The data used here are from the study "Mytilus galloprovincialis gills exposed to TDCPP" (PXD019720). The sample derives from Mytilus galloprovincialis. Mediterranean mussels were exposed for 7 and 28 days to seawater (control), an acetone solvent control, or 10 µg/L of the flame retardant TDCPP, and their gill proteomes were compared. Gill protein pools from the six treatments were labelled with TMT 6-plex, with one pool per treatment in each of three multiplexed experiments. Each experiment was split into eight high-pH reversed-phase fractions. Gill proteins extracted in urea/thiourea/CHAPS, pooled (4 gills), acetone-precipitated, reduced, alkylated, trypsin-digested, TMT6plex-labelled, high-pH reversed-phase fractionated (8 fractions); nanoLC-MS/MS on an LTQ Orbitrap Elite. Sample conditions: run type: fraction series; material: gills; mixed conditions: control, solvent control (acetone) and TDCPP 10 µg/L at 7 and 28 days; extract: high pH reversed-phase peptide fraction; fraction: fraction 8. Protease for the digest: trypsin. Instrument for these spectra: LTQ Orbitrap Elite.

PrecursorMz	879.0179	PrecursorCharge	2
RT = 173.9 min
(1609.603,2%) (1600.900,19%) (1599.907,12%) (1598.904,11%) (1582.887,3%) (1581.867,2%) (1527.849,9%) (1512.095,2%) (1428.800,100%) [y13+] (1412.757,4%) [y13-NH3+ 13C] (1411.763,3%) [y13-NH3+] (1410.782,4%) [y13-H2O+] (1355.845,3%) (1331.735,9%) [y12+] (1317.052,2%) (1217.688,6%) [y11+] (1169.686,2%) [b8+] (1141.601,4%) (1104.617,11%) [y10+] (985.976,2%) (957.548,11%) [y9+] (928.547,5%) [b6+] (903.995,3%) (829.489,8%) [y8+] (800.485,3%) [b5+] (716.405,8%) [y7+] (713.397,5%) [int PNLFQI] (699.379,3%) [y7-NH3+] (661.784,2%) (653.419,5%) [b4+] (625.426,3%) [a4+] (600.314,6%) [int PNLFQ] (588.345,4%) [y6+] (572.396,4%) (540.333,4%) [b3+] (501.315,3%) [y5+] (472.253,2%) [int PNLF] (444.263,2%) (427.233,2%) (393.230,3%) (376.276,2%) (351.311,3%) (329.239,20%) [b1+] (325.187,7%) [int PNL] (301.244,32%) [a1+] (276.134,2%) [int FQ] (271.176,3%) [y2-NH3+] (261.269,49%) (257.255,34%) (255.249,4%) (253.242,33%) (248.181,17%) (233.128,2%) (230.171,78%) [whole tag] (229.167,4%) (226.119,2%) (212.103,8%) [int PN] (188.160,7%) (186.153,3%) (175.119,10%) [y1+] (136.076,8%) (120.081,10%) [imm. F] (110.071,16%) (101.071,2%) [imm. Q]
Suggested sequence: [TMT6plex]-VPNLFQIQSGGVLR (prob. 0.99)
Elemental formula: C77[13C]4H134N21[15N]O21 | Theoretical neutral mass: 1756.0198 Da | Intensity explained: 58% | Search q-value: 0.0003 | Source protein: Protocadherin Fat 4 (MGAL_10B063064, A0A8B6DLH2) | Position in protein: 1103-1116 | Stretches of unproven order: G10-L13